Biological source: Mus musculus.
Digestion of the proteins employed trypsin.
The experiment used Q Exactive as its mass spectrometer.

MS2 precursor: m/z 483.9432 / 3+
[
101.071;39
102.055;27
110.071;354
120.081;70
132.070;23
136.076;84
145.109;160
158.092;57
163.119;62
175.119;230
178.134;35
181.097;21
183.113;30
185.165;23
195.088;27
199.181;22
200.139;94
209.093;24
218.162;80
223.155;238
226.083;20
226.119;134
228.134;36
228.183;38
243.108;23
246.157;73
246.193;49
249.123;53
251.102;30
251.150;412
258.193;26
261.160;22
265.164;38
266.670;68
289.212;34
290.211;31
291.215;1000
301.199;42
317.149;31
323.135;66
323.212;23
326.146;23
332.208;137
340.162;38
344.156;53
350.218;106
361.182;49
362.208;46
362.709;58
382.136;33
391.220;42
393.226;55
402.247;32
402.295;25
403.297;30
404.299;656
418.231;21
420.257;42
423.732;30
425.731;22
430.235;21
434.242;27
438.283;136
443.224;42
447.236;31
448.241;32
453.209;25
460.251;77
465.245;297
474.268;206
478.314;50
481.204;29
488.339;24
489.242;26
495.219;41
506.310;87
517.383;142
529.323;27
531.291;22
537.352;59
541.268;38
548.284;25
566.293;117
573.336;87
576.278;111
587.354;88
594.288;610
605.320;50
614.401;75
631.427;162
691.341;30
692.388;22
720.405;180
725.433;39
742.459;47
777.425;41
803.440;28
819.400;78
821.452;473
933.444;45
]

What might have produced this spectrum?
{"HLVDEPQNLIK[iTRAQ4plex]": "high, 99%"}

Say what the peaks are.
y1 at 291.22, y2 at 404.30, y3 at 517.38, y4 at 631.43, b2 at 251.15, b3 at 350.22, b4 at 465.25, b5 at 594.29, b6 at 691.34, b7 at 819.40, b8 at 933.44, y4-NH3 at 614.40, y5-NH3 at 742.46, y6-NH3++ at 420.26, b3-H2O at 332.21, b4-H2O at 447.24, b5-H2O at 576.28, a2 at 223.16, a5 at 566.29, internal NL-CO at 200.14, internal PQ at 226.12, internal NL at 228.13, internal QN at 243.11, internal PQN at 340.16, immonium Q at 101.07, immonium E at 102.06, immonium H at 110.07, cleaved tag at 145.11

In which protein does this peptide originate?
Albumin (ALB, P02769, Bos taurus), residues 402 to 412.